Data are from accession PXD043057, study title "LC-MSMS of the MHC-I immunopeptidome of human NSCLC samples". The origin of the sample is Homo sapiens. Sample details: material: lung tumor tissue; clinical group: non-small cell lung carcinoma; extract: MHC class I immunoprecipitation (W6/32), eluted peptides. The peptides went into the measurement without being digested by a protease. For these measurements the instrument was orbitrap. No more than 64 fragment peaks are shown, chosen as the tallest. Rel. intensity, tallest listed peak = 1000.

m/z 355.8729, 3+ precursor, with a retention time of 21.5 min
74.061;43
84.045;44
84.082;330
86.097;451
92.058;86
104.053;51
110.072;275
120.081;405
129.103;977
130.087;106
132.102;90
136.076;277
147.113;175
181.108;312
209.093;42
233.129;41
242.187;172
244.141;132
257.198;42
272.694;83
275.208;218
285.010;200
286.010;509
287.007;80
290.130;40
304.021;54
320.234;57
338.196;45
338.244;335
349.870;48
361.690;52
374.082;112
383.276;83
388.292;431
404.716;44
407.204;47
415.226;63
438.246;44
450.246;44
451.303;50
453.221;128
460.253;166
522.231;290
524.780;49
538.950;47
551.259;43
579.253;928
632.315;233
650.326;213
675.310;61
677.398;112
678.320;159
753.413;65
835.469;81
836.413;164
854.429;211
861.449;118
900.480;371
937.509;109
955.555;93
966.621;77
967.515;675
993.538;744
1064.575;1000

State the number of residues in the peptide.
9 amino acid residues.

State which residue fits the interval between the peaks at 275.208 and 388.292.
A residue mass of 113.084, that of leucine or isoleucine (L/I), matches the observed gap of 113.084.

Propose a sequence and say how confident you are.
SRYDGVIKK
Estimated confidence: confident, 99%
Could also be: nothing close

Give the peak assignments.
74.061 is y1²⁺; 84.082 is imm K-NH3; 86.097 is imm L/I; 129.103 is y1-H2O; 130.087 is y1-NH3; 136.076 is imm Y; 147.113 is y1; 244.141 is b2; 257.198 is y2-H2O; 272.694 is y5²⁺; 275.208 is y2; 290.130 is b5²⁺; 349.870 is parent-H2O³⁺; 388.292 is y3; 407.204 is b3; 460.253 is b8²⁺; 522.231 is b4; 551.259 is a5; 579.253 is b5; 650.326 is a6; 678.320 is b6

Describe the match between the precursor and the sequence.
The error is -0.9 ppm, given a calculated m/z of 355.8732.